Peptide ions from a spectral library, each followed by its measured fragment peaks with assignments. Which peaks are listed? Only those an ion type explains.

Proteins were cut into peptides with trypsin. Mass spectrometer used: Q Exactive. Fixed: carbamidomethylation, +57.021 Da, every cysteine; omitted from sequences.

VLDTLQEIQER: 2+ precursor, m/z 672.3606
    101.071: 13 <immonium Q>
    112.087: 8 <immonium R-17>
    175.119: 100 <y1>
    185.165: 61 <a2>
    213.160: 16 <b2>
    312.156: 14 <int LDT-18>
    330.167: 9 <int LDT>
    432.220: 17 <y3>
    545.304: 13 <y4>
    674.353: 58 <y5>
    781.408: 11 <b7-18>
    785.385: 11 <y6-17>
    802.405: 61 <y6>
    915.488: 33 <y7>
    1016.534: 33 <y8>
    1131.561: 84 <y9>
Confidence: 0.99

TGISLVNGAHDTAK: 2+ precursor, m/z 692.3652
    110.071: 7 <immonium H>
    129.102: 11 <y1-18>
    130.086: 7 <y1-17>
    131.081: 7 <a2>
    143.118: 20 <int GI-28>
    147.112: 22 <y1>
    159.076: 25 <b2>
    171.113: 10 <int GI>
    201.123: 38 <y2-17>
    218.150: 6 <y2>
    258.146: 7 <int GIS>
    272.162: 23 <b3>
    300.192: 8 <int SLV>
    319.198: 11 <y3>
    341.181: 51 <b4-18>
    359.192: 29 <b4>
    434.224: 23 <y4>
    454.270: 10 <b5-18>
    456.734: 8 <y9^2+>
    472.276: 8 <b5>
    556.789: 11 <y11^2+>
    571.283: 22 <y5>
    699.341: 43 <y7>
    796.359: 10 <y8-17>
    813.384: 100 <y8>
    895.430: 10 <y9-17>
    912.452: 97 <y9>
    1025.528: 31 <y10>
    1112.572: 85 <y11>
Confidence: 0.99

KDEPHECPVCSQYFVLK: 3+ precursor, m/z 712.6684
    101.071: 20 <immonium Q>
    110.071: 18 <immonium H>
    120.081: 50 <immonium F>
    129.102: 100 <y1-18>
    130.087: 24 <y1-17>
    133.043: 25 <immonium C(cam)>
    136.076: 91 <immonium Y>
    147.112: 56 <y1>
    216.097: 14 <int SQ>
    260.196: 23 <y2>
    359.267: 14 <y3>
    373.171: 13 <b3>
    448.683: 49 <b7^2+>
    497.209: 17 <b8^2+>
    879.317: 16 <b7-17>
    884.480: 20 <y7>
    896.353: 17 <b7>
    1044.518: 68 <y8>
Confidence: 0.99

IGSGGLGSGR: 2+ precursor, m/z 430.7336
    112.087: 2 <immonium R-17>
    117.066: 3 <int GS-28>
    143.118: 11 <a2>
    145.061: 5 <int GS>
    158.092: 3 <y1-17>
    171.113: 24 <b2>
    175.119: 7 <y1>
    184.072: 6 <int GSG-18>
    202.082: 6 <int GSG>
    215.115: 1 <y2-17>
    258.144: 3 <b3>
    259.105: 1 <int GSGG>
    297.158: 1 <b4-18>
    319.174: 3 <y3>
    336.674: 5 <y8-18^2+>
    344.192: 3 <a5>
    354.177: 4 <b5-18>
    359.168: 4 <y4-17>
    365.187: 12 <y9-18^2+>
    372.189: 1 <b5>
    376.194: 37 <y4>
    421.728: 2 <prec-18^2+>
    489.277: 10 <y5>
    529.276: 1 <y6-17>
    546.302: 17 <y6>
    603.322: 28 <y7>
    672.339: 1 <y8-18>
    690.354: 42 <y8>
    729.366: 14 <y9-18>
    747.375: 100 <y9>
Confidence: 0.99

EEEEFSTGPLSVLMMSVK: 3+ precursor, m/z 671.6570
    102.055: 29 <a1>
    104.053: 13 <immonium M>
    120.081: 100 <immonium F>
    127.086: 8 <int GP-28>
    129.102: 43 <y1-18>
    130.086: 19 <y1-17>
    147.113: 34 <y1>
    155.082: 11 <int GP>
    159.077: 9 <int TG>
    173.128: 9 <int LS-28>
    187.108: 14 <int SV>
    201.124: 9 <int LS>
    231.099: 10 <a2>
    241.083: 44 <b2-18>
    245.131: 11 <int LM>
    259.092: 16 <b2>
    333.215: 14 <y3>
    370.123: 12 <b3-18>
    464.253: 17 <y4>
    499.169: 14 <b4-18>
    595.291: 39 <y5>
    708.379: 55 <y6>
    807.441: 32 <y7>
    894.483: 83 <y8>
    909.346: 12 <b8>
Confidence: 0.99